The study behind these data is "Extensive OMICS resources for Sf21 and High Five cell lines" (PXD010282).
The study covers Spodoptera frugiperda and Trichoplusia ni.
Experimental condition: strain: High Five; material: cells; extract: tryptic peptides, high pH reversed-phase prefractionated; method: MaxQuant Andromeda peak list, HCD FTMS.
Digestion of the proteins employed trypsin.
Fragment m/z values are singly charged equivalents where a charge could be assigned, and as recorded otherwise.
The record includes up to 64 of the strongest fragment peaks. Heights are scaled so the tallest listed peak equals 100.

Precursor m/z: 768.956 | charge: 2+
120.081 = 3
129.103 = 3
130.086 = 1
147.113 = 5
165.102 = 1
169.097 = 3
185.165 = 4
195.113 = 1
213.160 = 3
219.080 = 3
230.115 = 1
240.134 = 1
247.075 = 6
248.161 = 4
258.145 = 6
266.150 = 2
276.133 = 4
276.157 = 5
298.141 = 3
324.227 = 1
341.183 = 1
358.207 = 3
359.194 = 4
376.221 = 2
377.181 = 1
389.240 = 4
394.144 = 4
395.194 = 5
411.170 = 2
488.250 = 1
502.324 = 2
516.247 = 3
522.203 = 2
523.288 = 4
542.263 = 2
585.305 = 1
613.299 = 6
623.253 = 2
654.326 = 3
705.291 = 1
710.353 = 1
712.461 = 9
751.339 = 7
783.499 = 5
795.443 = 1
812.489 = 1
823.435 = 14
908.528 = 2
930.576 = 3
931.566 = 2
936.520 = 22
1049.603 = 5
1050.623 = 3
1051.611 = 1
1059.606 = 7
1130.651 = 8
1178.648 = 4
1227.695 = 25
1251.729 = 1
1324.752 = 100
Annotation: 1324.752 = y12 | 1227.695 = y11 | 712.461 = y6 | 1130.651 = y10 | 1059.606 = y9 | 258.145 = y2-H2O | 613.299 = PPAEFA internal | 783.499 = y7 | 276.157 = y2 | 395.194 = PPAE internal | 147.113 = y1 | 185.165 = a2 | 389.240 = y3 | 930.576 = y8 | 213.160 = b2 | 298.141 = PAE internal | 129.103 = y1-H2O | 120.081 = Imm-F | 169.097 = PA internal | 516.247 = PAEFA internal | 542.263 = PPAEF internal | 502.324 = y4 | 266.150 = PPA internal | 130.086 = y1-NH3 | 195.113 = PP internal | 324.227 = PLL internal
Assignment: VLPPAEFAPLLIEK 99%
Elemental formula: C75H121N15O19 | Backbone bonds with an ion: 11 of 13 | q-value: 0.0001 | Measured neutral mass: 1535.897 Da | Order not fixed by the main ion series: V1-L2, P9-L10